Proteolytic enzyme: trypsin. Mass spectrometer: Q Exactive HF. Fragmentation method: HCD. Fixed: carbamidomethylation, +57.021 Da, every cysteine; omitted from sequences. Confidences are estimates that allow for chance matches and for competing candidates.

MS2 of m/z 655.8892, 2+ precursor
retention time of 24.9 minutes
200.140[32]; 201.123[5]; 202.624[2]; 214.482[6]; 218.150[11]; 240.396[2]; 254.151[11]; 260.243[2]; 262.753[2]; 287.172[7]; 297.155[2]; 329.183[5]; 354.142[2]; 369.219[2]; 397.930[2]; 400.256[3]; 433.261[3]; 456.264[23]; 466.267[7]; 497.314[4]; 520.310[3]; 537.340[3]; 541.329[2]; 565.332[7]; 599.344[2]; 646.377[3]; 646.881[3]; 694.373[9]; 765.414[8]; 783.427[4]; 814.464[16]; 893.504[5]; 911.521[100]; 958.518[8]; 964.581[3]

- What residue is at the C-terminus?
  Residue: lysine (K).

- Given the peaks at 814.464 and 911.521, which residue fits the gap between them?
  Here the gap is 97.057, a match for proline (P) with its residue mass of 97.053.

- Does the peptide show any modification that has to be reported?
  Yes. Reportable: lactylation on K8.

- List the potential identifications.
  #1 LSAKPPAK[Lactyl]VEAK, probable

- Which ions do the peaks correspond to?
    200.14 y2-H2O
  201.12 b2
  218.15 y2
  254.15 b3-H2O
  287.17 int(SAK)
  329.18 y3-H2O
  400.26 b4
  433.26 b8^2
  456.26 y8^2
  466.27 int(PPAK[Lactyl])
  520.31 y9^2
  565.33 int(PPAK[Lactyl]V)
  599.34 y11^2
  646.38 y5
  646.88 precursor-H2O^2
  694.37 int(PPAK[Lactyl]VE)
  814.46 y7
  893.50 y8-H2O
  911.52 y8
  964.58 b9

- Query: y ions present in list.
  y2, y5, y7, y8, y9 and y11.